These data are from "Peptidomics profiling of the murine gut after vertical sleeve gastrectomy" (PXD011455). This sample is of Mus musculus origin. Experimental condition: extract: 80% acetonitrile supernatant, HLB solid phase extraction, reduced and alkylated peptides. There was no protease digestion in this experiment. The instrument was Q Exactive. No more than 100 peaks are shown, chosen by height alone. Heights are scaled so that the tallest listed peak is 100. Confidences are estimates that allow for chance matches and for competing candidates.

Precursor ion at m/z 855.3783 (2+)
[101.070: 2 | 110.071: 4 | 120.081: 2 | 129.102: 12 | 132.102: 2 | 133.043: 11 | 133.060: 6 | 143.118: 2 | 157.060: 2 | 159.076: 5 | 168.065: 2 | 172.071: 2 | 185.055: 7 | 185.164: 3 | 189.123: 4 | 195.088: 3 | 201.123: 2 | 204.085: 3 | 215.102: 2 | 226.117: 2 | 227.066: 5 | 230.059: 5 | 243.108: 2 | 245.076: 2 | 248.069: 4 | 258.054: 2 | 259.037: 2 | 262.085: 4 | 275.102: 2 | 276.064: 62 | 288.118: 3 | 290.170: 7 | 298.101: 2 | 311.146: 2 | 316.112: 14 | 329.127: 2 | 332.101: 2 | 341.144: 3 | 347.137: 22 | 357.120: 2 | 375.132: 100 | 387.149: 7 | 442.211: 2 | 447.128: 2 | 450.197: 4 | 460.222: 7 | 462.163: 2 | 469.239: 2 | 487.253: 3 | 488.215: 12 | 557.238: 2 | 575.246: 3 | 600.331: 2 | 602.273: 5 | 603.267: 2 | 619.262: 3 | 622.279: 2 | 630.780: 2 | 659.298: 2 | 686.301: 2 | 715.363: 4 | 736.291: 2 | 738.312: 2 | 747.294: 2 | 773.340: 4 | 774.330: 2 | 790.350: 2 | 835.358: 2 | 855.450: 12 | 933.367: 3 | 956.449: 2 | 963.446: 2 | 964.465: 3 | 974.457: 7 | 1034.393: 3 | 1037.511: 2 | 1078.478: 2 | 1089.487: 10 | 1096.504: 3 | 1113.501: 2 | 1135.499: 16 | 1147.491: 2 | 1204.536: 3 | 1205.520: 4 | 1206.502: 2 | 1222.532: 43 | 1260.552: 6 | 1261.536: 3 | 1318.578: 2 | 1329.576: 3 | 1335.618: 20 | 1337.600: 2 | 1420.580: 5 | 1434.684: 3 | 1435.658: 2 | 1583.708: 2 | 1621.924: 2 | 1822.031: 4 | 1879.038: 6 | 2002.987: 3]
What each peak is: y1 +I 132.102; y2 +G 189.123; y3 +T 290.170; y4 +C[+57.0215] 450.197; y7 +DGN 736.291; y8 +V 835.358; y9 +K 963.446; y10 +D 1078.478; y11 +G 1135.499; y12 +S 1222.532; y13 +I 1335.618; y14 +V 1434.684; b2 +C[+57.0215]D 276.064; b3 +V 375.132; b4 +I 488.215; b5 +S 575.246; b7 +GD 747.294; b9 +KV 974.457; b10 +D 1089.487; b12 +GN 1260.552; b12²⁺ 630.780; b13 +C[+57.0215] 1420.580; y13-NH3 1318.578; b2-H2O 258.054; b3-H2O 357.120; b5-H2O 557.238; b9-H2O 956.449; a1 133.043; a2 248.069; a3 347.137; a4 460.222; int(TG) 159.076; int(GN) 172.071; int(IS) 201.123; int(DV) 215.102; int(C[+57.0215]T) 262.085; int(GNC[+57.0215]) 332.101; int(DGNC[+57.0215]) 447.128
Possible sequences:
1. C[+57.0215]DVISGDKVDGNC[+57.0215]TGI, 0.50
2. C[+57.0215]DVISGDKVDGNC[+57.0215]TGL, 0.50
The I/L forms fit the peaks equally well.